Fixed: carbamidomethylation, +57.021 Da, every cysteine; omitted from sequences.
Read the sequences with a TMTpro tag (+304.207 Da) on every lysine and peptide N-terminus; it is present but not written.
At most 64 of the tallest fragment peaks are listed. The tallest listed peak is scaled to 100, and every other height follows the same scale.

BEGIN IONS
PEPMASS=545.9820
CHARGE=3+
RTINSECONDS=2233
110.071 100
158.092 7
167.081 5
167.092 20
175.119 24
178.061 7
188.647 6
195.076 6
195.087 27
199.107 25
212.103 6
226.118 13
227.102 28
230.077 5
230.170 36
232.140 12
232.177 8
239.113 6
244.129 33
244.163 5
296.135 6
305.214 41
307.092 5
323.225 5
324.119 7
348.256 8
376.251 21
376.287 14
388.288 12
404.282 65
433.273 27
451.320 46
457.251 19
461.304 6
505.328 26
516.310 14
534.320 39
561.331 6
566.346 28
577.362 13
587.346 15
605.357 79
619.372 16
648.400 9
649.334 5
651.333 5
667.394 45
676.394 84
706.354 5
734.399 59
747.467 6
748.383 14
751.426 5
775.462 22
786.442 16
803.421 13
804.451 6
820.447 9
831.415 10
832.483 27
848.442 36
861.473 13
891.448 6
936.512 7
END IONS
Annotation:
imm(H)	110.071
b(5)	676.394
b(4)	605.357
y(1)	451.320
y(3)	667.394
whole tag	305.214
b(3)	534.320
internal TAA	244.129
y(2)	566.346
b(7)	832.483
internal GH	195.087
b(2)	433.273
b(6)	775.462
b(1)	376.251
internal GH-CO	167.092
y(4)-H2O	786.442
b(4)-H2O	587.346
b(3)-H2O	516.310
y(5)	861.473
internal TAA-H2O	226.118
a(4)	577.362
a(5)	648.400
a(1)	348.256
y(4)	804.451
internal GHT	296.135
internal HT	239.113
a(6)	747.467
Ranking:
* AGTAAVGHTDK (confidence 99%)
Modified residues: only the fixed ones
Molecular formula: C58[13C]14H120N16[15N]4O22
Calculated monoisotopic mass: 1634.9237 Da
Bonds covered: 10 of 10
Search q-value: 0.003
Protein: Pyridoxal-dependent decarboxylase domain-containing protein 1 (Pdxdc1, Q99K01)
Protein's organism: Mus musculus
Observed mass: 1634.924 Da

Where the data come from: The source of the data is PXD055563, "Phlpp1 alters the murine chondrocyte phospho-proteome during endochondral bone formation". In terms of species, the sample is from Mus musculus. Sample conditions: material: chondrocytes; extract: total protein (unenriched); fraction: 03. Proteins were cut into peptides with trypsin. Which instrument? Orbitrap Fusion Lumos.